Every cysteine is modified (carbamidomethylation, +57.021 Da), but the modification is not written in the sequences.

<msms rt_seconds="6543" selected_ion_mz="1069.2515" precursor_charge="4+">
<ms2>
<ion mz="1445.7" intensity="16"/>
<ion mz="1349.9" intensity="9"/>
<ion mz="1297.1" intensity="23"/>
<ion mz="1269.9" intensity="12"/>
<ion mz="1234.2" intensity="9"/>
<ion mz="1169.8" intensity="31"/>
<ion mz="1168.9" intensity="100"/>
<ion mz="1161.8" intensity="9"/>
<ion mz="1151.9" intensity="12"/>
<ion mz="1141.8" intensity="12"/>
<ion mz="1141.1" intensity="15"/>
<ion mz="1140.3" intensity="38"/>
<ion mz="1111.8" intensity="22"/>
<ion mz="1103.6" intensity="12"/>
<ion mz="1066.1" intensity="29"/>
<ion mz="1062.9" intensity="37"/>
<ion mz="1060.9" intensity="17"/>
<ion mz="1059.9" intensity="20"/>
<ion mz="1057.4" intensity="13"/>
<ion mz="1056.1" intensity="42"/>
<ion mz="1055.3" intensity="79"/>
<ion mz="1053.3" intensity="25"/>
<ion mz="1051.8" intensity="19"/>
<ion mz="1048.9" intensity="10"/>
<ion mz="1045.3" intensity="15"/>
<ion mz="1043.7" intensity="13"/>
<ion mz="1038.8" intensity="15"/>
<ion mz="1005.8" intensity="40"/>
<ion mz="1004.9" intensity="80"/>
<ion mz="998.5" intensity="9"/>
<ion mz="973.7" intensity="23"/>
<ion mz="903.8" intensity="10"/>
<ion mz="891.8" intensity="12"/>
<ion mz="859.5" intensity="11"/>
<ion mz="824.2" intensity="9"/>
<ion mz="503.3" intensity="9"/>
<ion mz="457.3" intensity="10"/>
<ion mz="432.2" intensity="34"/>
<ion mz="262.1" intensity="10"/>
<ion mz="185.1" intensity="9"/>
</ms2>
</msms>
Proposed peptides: {"LVEDLCEIMTDGSLCAMGGLTPMPVMSAITNFPEDFRR": "90%"}
PTMs: only the fixed ones; Chemical formula: C182H293N47O59S6; Calculated monoisotopic mass: 4272.9696 Da; Intensity explained: 45%; Bond coverage: 11 of 37; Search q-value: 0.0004; Measured neutral mass: 4272.977 Da
Peak assignments: 1168.9 y21++, 1004.9 y17++, 1055.3 y18++, 1140.3 y20++, 1111.8 y19++, 1445.7 b13-H2O, 1269.9 y23++, 1103.6 b9, 859.5 b7, 457.3 b4, 1349.9 y24++, 185.1 a2, 1234.2 y22++, 998.5 b18++

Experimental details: Species sampled: Methylorubrum extorquens PA1. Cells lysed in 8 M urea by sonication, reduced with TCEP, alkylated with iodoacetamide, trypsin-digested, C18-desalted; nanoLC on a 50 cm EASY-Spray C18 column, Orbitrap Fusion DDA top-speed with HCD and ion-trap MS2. Conditions of this sample: strain: PA1; material: bacterial cells. Cleaved with trypsin. Run on Orbitrap Fusion, fragmented with HCD. Fragment masses are of low resolution, good to about 0.5 m/z.